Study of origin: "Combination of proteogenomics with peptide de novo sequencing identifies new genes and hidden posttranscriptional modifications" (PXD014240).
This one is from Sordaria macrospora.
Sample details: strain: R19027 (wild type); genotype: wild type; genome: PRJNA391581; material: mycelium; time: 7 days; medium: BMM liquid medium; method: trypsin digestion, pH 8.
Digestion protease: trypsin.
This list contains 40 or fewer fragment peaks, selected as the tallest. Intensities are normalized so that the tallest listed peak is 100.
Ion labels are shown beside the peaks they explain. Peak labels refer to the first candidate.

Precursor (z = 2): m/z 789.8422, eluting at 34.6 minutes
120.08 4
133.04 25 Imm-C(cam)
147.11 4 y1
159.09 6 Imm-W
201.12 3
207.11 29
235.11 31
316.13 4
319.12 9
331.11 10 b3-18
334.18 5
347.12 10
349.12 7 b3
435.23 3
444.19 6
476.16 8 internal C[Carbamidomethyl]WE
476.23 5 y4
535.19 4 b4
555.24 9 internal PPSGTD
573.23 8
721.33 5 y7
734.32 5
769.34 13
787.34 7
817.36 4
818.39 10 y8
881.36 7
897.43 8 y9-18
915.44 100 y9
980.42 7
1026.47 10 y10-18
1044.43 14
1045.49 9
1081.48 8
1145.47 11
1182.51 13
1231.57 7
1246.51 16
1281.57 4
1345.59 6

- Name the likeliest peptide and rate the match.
  TSC[Carbamidomethyl]WEPPSGTDVDK (almost certain)

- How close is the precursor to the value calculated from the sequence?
  Compared with the calculated m/z (789.8407), the error amounts to +1.9 ppm.

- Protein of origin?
  Peptidyl-prolyl cis-trans isomerase (SMACR_08818, A0A8S8ZGL9), residues 42 to 55.

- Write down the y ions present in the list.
  y1, y4, y7, y8 and y9.

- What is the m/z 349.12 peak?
  The ion b3 gives the peak at m/z 349.12; it corresponds to the first 3 residues (TSC), charge 1+.